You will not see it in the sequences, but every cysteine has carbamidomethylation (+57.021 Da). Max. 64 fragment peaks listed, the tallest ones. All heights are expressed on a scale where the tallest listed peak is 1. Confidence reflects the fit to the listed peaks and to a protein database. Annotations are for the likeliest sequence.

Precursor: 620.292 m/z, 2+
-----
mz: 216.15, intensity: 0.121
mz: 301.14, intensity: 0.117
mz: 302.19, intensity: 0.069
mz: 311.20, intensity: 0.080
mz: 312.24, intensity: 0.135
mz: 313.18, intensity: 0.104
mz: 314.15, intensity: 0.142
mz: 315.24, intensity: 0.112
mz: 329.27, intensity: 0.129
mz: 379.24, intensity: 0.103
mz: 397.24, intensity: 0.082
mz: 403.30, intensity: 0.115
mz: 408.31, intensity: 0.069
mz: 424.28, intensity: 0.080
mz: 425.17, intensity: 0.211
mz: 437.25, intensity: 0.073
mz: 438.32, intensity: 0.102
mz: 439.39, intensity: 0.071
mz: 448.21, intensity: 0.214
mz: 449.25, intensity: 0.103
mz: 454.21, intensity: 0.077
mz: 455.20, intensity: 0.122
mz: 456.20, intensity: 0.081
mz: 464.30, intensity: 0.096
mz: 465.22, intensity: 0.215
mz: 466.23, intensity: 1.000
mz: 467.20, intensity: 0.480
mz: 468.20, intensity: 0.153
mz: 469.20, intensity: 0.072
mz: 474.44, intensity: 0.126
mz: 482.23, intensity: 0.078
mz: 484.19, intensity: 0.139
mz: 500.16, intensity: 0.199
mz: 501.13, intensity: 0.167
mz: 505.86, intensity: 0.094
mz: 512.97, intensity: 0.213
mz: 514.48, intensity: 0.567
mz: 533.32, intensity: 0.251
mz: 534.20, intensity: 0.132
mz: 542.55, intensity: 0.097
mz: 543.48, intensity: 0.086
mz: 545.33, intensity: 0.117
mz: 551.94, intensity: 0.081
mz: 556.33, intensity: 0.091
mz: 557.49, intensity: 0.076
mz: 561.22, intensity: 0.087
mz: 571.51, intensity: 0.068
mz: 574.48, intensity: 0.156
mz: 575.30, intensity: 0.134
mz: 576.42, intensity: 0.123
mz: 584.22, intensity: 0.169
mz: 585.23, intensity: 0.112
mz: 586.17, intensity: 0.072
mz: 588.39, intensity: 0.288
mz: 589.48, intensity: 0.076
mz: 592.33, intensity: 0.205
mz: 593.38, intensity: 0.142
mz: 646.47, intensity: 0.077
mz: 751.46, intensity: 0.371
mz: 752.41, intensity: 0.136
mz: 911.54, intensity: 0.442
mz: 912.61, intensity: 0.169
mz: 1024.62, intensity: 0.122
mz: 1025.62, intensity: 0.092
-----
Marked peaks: y3+ 403.30, y4+ 474.44, y5+ 588.39, y6+ 751.46, y7+ 911.54, y8+ 1024.62, y8++ 512.97, b2+ 216.15, b3+ 329.27, y5-NH3+ 571.51, b3-H2O+ 311.20, b3-NH3+ 312.24, a3+ 301.14, y5+ iso1 589.48, y6+ iso1 752.41, y7+ iso1 912.61, y8+ iso1 1025.62
Peptide candidates:
  TNICYNALDR | very strong, 99%
Molecular formula: C51H82N16O18S; Calculated mass: 1238.5714 Da; Matched intensity: 28%; Bond coverage: 6 of 9; Protein: Acetyl-coenzyme A synthetase (TCDM_08350, V5ASG2); Organism: Trypanosoma cruzi

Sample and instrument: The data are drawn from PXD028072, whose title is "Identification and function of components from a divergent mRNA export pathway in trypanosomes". The sample comes from Trypanosoma cruzi Dm28c. Recorded for this sample: strain: Dm28c; treatment: pull-down bait TceIF4AIII. Proteolytic enzyme: trypsin. The instrument in this experiment was LTQ Orbitrap XL ETD. Fragment tolerance: 0.5 m/z.